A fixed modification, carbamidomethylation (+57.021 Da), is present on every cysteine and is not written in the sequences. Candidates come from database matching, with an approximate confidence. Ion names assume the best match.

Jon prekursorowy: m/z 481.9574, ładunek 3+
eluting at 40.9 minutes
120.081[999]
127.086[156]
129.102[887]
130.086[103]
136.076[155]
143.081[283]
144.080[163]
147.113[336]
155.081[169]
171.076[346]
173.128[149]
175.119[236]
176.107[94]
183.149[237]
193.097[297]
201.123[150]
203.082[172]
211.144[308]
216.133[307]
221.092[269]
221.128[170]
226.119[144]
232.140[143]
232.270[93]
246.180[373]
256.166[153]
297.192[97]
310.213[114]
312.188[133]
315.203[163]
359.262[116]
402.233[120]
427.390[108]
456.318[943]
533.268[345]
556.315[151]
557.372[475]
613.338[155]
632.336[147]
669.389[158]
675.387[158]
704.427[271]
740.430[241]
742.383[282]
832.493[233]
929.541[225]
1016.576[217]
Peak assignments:
120.081,Imm-F
127.086,int PG-CO
129.102,y1-H2O+
130.086,y1-NH3+
147.113,y1+
155.081,int PG
173.128,a2+
183.149,int PL-CO
201.123,b2+
211.144,int PL
216.133,int SK
226.119,int PGA
246.180,y2+
297.192,int SKV-H2O
310.213,int PLV
312.188,b3-NH3+
315.203,int SKV
359.262,y3+
402.233,int SKVS
456.318,y4+
557.372,y5+
669.389,b7+
704.427,y6+
740.430,b8+
832.493,y8+
929.541,y9+
1016.576,y10+
ID: ISKVSPGAFTPLVK (confidence 0.99)
Chemical formula: C68H114N16O18
Calculated mass: 1442.8497 Da
Species: Homo sapiens

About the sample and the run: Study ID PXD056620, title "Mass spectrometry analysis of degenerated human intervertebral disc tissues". The sample is from Homo sapiens. Recorded for this sample: material: intervertebral disc; clinical group: degenerative disc disease. Protease: trypsin. MS instrument: Q Exactive HF | fragmentation: HCD.